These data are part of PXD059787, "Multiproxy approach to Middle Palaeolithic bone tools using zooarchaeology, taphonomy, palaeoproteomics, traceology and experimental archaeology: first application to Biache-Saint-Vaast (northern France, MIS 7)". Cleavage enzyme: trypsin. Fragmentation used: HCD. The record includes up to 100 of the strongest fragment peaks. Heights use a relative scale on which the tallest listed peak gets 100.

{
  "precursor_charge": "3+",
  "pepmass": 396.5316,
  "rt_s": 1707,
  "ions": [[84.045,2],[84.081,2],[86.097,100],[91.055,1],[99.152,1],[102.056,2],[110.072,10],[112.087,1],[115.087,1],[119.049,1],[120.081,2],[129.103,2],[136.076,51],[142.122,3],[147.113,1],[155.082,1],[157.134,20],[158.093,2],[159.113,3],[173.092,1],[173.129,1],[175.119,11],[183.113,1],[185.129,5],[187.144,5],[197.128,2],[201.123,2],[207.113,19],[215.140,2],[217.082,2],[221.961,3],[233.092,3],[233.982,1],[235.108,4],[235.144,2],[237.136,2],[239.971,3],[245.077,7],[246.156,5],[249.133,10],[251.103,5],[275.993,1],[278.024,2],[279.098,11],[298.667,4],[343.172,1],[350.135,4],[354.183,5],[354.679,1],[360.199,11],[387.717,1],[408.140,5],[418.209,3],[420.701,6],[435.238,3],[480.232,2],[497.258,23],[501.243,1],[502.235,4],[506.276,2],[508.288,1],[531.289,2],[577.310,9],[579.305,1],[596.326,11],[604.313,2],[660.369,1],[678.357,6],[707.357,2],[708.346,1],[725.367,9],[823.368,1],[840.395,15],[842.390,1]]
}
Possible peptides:
  LAYDEVHNAR (high)
Modifications: none | Formula: C51H78N16O17 | Theoretical neutral mass: 1186.5731 Da | Precursor mass error: -0.1 ppm | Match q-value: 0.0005 | Precursor neutral mass: 1186.573 Da
Peak assignments: immonium L/I (86.097) | immonium Y (136.076) | y4 (497.258) | a2 (157.134) | int(AY-CO) (207.113) | y7 (840.395) | y5 (596.326) | y1 (175.119) | int(YD) (279.098) | y3 (360.199) | immonium H (110.072) | y4(2+) (249.133) | y6 (725.367) | int(DE) (245.077) | y7(2+) (420.701) | y2 (246.156) | b2 (185.129) | int(YDE) (408.140) | int(YD-CO) (251.103) | y6-H2O(2+) (354.183) | y5(2+) (298.667) | y8(2+) (502.235) | int(AYD) (350.135) | int(AY) (235.108) | y6-H2O (707.357) | y4-NH3 (480.232) | immonium E (102.056) | int(DE-CO) (217.082) | y1-NH3 (158.093) | immonium E-H2O (84.045) | int(VH) (237.136) | y3-NH3 (343.172) | immonium R-NH3 (112.087) | y7-NH3 (823.368) | y6-NH3(2+) (354.679) | y5-NH3 (579.305) | y6-NH3 (708.346)